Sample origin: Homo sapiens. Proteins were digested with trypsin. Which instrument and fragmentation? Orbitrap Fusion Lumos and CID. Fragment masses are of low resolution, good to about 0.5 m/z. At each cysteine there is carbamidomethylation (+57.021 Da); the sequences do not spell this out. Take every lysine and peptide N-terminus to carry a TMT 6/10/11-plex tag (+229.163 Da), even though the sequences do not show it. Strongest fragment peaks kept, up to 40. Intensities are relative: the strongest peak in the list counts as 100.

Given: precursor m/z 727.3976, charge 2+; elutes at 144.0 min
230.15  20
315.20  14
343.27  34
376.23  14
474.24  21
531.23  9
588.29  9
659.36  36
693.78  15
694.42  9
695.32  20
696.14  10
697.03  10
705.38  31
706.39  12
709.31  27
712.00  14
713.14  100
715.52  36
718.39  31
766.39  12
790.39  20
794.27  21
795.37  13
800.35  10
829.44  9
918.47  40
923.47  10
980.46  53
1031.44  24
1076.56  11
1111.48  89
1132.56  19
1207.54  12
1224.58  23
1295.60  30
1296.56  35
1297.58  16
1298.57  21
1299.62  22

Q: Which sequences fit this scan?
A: LMGGAMQLTFR
Probability: 0.99

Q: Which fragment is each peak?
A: 1111.48 -> y10, 980.46 -> y9, 918.47 -> b7, 659.36 -> b5, 343.27 -> b1, 718.39 -> p-H2O^2, 1031.44 -> b8, 474.24 -> b2, 790.39 -> b6, 1132.56 -> b9, 315.20 -> a1, 795.37 -> y6, 923.47 -> y8, 531.23 -> b3, 588.29 -> b4

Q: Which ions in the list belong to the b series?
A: b1, b2, b3, b4, b5, b6, b7, b8 and b9.

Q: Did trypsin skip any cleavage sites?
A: No missed sites.